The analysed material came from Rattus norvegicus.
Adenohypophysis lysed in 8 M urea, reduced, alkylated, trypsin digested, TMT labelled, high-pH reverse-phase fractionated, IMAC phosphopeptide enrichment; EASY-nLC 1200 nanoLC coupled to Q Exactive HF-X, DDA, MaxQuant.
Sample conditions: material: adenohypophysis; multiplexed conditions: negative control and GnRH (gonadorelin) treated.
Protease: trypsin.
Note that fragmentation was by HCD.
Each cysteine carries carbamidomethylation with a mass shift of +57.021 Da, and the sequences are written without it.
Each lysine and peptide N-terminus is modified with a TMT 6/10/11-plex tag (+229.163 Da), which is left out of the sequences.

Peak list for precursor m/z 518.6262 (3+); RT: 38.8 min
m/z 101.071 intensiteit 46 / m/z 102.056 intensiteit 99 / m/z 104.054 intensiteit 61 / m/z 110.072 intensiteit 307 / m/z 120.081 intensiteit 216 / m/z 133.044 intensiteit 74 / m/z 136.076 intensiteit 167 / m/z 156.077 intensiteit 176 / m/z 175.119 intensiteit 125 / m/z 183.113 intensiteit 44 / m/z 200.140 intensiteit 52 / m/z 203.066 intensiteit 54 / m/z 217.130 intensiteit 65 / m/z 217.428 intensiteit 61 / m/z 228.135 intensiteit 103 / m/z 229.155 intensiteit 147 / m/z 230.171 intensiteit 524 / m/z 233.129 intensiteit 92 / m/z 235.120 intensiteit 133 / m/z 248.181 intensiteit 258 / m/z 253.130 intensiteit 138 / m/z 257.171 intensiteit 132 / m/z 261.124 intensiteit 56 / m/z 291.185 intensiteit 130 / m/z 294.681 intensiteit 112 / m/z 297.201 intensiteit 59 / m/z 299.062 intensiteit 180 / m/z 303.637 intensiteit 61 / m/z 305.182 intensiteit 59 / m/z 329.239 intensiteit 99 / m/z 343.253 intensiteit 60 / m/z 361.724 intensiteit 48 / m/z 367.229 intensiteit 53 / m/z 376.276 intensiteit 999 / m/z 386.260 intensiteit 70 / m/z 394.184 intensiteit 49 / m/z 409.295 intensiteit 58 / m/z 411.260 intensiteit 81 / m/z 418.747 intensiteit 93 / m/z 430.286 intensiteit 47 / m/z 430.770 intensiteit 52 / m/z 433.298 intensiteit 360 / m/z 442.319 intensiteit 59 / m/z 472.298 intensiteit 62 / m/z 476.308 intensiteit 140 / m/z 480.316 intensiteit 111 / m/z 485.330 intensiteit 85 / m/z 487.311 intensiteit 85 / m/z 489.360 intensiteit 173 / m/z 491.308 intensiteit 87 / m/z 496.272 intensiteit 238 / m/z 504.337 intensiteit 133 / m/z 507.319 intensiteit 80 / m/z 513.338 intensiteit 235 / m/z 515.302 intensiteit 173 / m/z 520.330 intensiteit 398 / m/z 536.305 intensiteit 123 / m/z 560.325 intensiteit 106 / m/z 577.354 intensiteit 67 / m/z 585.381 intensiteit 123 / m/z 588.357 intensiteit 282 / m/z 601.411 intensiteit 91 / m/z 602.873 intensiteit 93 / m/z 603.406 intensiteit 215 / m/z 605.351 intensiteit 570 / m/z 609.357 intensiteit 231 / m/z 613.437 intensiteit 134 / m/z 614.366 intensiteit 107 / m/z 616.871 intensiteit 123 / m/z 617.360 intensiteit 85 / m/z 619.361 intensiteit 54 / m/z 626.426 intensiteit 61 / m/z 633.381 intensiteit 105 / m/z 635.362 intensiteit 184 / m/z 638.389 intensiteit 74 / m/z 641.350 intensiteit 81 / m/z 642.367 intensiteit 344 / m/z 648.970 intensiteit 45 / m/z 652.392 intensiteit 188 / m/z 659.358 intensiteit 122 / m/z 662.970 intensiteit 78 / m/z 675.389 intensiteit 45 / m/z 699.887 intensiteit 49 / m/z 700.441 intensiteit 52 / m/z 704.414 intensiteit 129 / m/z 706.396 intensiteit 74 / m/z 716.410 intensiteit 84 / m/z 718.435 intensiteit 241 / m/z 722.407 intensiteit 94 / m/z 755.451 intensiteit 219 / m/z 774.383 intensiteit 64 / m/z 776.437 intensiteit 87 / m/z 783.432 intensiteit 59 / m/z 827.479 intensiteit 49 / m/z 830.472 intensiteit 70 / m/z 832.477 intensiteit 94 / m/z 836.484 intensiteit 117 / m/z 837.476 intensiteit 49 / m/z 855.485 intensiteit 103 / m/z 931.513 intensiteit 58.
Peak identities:
y1: 376.276
y2: 433.298
y3: 520.330
y4: 635.362
b1: 329.239
b2: 476.308
b3: 605.351
b4: 718.435
b5: 832.477
y7-H2O: 931.513
a3: 577.354
Imm-E: 102.056
Imm-F: 120.081
tag ion: 230.171
Peptide call: VFELNSDSGK
Assignment confidence: 99%
Alternatives: nothing close
PTMs: only the fixed ones; Chemical formula: C63[13C]8H114N14[15N]2O22; Theoretical neutral mass: 1552.8503 Da; Error: +4.2 ppm; Matched intensity: 30%; Bonds covered: 9 of 9; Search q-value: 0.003; Source protein: BSD domain containing 1 (Bsdc1, A0A8I6AS17); Protein's organism: Rattus norvegicus; Measured neutral mass: 1552.857 Da; Stretches of unproven order: none